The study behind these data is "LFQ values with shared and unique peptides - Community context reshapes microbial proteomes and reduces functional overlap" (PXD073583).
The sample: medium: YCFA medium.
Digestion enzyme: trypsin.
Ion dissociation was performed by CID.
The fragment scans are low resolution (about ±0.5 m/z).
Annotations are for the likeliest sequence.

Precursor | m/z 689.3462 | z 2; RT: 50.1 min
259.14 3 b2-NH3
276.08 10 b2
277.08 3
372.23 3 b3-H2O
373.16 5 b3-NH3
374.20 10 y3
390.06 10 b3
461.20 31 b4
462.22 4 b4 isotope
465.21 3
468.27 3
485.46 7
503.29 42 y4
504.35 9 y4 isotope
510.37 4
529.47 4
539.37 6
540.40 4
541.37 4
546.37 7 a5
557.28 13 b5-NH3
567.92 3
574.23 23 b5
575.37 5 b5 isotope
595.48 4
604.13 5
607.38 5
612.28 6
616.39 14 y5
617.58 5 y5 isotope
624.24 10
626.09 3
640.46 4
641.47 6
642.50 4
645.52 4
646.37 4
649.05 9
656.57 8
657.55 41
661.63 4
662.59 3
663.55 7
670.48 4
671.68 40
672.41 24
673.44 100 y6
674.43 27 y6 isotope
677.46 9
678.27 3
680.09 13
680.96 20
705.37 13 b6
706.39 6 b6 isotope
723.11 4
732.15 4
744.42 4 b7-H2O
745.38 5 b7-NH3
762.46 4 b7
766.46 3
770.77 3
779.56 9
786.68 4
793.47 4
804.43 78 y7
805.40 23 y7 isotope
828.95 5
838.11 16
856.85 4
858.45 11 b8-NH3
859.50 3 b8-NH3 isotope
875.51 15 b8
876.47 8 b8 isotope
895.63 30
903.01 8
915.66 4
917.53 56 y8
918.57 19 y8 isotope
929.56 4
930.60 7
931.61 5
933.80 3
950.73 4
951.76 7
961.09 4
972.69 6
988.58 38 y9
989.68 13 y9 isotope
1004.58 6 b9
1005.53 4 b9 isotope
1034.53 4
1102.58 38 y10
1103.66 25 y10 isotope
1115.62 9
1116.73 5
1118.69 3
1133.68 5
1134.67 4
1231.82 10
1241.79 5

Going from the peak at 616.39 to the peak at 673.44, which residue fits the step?
A difference of 57.05 is observed; it matches glycine (G), residue mass 57.02.

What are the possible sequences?
M(+15.99)QNALMGIENLK
Chance of being right: 99%
Next best: nothing close

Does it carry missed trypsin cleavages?
Missed sites: 0.

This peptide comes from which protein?
Cell division protein FtsZ (ftsZ, A0A1M5TTR4, Butyrivibrio fibrisolvens), residues 145 to 156.

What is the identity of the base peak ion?
m/z 673.44 is assigned as y6, that is, the last 6 residues (GIENLK), charge 1+.